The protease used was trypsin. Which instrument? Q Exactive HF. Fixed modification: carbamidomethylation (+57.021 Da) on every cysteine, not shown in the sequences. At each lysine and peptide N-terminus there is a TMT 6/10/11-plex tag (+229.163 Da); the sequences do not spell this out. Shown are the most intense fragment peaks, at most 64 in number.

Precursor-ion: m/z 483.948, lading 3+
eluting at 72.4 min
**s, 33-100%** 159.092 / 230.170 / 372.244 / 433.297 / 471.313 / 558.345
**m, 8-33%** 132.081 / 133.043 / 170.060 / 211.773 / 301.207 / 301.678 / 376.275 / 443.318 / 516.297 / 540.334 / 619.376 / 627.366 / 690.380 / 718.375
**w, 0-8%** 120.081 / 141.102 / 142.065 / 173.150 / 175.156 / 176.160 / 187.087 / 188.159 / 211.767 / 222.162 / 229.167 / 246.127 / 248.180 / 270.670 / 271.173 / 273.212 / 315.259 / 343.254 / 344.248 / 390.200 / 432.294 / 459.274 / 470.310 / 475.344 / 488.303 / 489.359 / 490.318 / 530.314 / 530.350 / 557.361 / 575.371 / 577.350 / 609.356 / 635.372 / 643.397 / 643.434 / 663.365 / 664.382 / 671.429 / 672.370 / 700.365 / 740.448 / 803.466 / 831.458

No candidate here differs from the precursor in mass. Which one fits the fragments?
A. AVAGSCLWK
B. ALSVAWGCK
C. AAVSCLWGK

C, AAVSCLWGK.

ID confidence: confident
Fragment assignments:
y2 433.297
W immonium 159.092
b2 372.244
b3 471.313
tag ion 230.170
b4 558.345
y1 376.275
y3 619.376
b1 301.207
b4-H2O 540.334
a5 690.380
b5 718.375
C(cam) immonium 133.043
a3 443.318
y3-NH3 2+ 301.678
a4 530.350
a1 273.212
a2 344.248
b5-H2O 700.365
a6 803.466
b6 831.458